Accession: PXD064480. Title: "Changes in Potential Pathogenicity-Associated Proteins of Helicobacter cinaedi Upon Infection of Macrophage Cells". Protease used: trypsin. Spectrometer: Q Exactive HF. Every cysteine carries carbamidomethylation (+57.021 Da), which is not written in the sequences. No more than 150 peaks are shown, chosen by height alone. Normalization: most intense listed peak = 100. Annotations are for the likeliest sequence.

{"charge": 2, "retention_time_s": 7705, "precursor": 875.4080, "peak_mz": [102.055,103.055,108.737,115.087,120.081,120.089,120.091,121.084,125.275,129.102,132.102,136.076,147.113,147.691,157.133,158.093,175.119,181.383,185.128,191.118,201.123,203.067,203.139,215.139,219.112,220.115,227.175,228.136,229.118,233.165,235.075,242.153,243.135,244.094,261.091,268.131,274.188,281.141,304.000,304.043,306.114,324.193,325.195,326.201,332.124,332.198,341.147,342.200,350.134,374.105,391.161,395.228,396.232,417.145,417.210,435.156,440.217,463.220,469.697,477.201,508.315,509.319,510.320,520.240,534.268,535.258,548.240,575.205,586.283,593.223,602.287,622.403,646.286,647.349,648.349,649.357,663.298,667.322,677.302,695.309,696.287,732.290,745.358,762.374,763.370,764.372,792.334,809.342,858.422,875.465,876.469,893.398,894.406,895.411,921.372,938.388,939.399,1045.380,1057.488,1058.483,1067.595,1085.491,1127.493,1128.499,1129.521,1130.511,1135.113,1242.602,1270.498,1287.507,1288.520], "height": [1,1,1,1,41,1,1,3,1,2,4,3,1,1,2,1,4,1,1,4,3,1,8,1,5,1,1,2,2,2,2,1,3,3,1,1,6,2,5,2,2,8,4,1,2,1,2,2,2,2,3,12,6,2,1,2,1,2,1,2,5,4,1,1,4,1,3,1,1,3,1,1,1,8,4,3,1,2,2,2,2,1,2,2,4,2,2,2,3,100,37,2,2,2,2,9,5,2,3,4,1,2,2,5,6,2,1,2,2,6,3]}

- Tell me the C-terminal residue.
  Leucine or isoleucine (L/I)

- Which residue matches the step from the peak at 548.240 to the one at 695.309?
  The distance between the peaks is 147.069, which fits the residue mass of phenylalanine (F), 147.068.

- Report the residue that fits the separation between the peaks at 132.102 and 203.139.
  Peak-to-peak difference 71.037; matches alanine (A), residue mass 71.037.

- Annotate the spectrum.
  132.102: y1; 203.139: y2; 243.135: b2; 477.201: b4; 548.240: b5; 695.309: b6; 809.342: b7; 938.388: b8; 1287.507: b11; 185.128: y2-H2O; 332.198: y3-H2O; 647.349: y6-H2O; 677.302: b6-H2O; 792.334: b7-NH3; 921.372: b8-NH3; 1270.498: b11-NH3; 215.139: a2; 520.240: a5; 306.114: int(SM[+15.9949]A); 332.124: int(FSD-H2O); 350.134: int(FSD); 391.161: int(FNE); 435.156: int(ESM[+15.9949]A); 463.220: int(FSDL); 102.055: Imm-E; 120.081: Imm-F; 121.084: Imm-F 13C; 648.349: y6-H2O 13C; 649.357: y6-H2O 13C2; 939.399: b8 13C; 1288.520: b11 13C

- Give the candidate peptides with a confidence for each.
  LESM[+15.9949]AFNEFSDLFAL
How sure: 99%

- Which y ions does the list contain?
  y1 and y2.

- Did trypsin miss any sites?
  Zero.

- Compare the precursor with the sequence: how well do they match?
  The calculated value is m/z 875.4056, and the resulting error is +2.7 ppm.